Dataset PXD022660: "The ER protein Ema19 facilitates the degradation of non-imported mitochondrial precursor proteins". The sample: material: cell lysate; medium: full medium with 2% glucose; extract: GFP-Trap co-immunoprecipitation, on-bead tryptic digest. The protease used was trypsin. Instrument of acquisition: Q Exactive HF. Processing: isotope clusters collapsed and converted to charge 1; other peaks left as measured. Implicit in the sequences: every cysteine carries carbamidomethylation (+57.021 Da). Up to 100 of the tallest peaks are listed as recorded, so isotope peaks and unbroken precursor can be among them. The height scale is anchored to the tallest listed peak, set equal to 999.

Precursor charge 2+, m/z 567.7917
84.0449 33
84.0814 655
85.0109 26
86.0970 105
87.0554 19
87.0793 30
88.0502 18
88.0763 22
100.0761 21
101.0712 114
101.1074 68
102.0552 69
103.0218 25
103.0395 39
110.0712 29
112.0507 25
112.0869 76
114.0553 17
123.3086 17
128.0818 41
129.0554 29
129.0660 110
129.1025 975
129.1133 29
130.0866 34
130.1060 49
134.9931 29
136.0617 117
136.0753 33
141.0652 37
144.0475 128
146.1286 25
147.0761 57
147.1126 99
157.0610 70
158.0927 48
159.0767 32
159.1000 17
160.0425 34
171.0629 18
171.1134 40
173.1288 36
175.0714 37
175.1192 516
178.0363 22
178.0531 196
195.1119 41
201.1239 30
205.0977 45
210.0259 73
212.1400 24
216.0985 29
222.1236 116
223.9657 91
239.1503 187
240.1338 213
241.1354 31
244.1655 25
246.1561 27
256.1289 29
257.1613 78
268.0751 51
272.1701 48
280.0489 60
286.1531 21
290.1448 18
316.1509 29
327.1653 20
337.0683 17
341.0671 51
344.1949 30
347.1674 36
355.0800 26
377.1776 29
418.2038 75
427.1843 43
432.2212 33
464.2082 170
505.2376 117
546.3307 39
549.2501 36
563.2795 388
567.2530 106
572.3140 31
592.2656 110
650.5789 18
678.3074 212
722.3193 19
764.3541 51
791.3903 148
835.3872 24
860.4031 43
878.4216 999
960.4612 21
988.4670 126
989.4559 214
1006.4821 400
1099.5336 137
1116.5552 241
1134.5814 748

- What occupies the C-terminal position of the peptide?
  Arginine, symbol R.

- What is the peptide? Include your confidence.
    KQSLDVSSDR	almost certain

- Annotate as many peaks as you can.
  84.0449,immonium Q-NH3
84.0814,immonium K-NH3
86.0970,immonium L/I
101.0712,immonium Q
101.1074,a1+
112.0869,immonium R-NH3
129.1133,immonium R
147.0761,internal-SS-CO
157.0610,internal-SS-H2O
158.0927,y1-NH3+
173.1288,internal-SL-CO
175.0714,internal-SS
175.1192,y1+
201.1239,internal-SL
216.0985,internal-QS
239.1503,b2-H2O+
240.1338,b2-NH3+
241.1354,b2-NH3+ iso1
257.1613,b2+
290.1448,y2+
316.1509,internal-SLD
327.1653,b3-NH3+
344.1949,b3+
377.1776,y3+
464.2082,y4+
563.2795,y5+
678.3074,y6+
791.3903,y7+
878.4216,y8+
960.4612,b9+
988.4670,y9-H2O+
989.4559,y9-NH3+
1006.4821,y9+
1134.5814,prec+

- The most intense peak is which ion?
  Identity of m/z 878.4216: y8+ - the last 8 residues (SLDVSSDR), charge 1+.